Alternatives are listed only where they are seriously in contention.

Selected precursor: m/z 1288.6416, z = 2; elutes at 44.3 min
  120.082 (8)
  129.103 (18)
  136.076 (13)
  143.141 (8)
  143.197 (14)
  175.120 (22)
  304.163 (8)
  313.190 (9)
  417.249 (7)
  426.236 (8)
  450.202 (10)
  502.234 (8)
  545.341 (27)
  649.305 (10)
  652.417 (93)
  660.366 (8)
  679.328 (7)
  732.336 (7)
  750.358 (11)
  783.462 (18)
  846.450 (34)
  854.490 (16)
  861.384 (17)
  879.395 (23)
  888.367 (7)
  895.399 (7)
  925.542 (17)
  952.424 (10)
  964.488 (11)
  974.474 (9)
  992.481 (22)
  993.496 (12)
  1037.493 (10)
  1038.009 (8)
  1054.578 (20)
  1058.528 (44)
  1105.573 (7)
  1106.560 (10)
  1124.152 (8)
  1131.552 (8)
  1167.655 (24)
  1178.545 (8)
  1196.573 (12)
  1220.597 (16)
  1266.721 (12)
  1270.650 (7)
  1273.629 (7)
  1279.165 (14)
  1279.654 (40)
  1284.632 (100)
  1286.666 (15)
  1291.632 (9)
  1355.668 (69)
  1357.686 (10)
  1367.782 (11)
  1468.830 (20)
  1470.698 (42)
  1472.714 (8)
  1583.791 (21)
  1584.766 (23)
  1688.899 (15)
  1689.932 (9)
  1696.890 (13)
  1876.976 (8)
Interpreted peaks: imm. Y (136.076) | y1 (175.120) | b4 (450.202) | y6 (652.417) | y7 (783.462) | y8 (854.490) | b8 (888.367) | y9 (925.542) | y10 (1054.578) | y11 (1167.655) | y12 (1266.721) | precursor-H2O^2+ (1279.654) | y13 (1367.782) | y14 (1468.830) | y16 (1688.899) | y18 (1876.976)
Shortlist:
1) TGYQYSGMGYTTVIEAAMPPLVAR	confident
PTMs: none; Mass error: +9.1 ppm; Protein match: Tungsten containing formylmethanofuran dehydrogenase, subunit A (fwdA, Q6LXU8); Position in protein: 100-123; Protein's organism: Methanococcus maripaludis; Residues whose order the peaks leave open: T1-Q4, Y5-S6, G7-M8, G9-Y10, P19-A23
Likely interfering peptide: LAEGMFTELLDAPEPDWDKIER (2+), giving y2 (304.163) | y3 (417.249) | b5 (502.234) | y4 (545.341) | b6 (649.305) | b7 (750.358) | y6 (846.450) | b8 (879.395) | b9 (992.481) | y8 (1058.528) | b10 (1105.573) | b11 (1220.597) | y10 (1284.632) | b12 (1291.632) | y11 (1355.668) | y12 (1470.698)

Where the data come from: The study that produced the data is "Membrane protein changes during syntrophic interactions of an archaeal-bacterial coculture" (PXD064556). Species listed for the study: Nitratidesulfovibrio vulgaris str. Hildenborough and Methanococcus maripaludis S2. Experimental condition: material: whole cells; medium: CCMA medium, anaerobic, 37 °C; time: stationary phase. Proteolytic enzyme: trypsin. The instrument in this experiment was Orbitrap Exploris 480; ions were fragmented by HCD.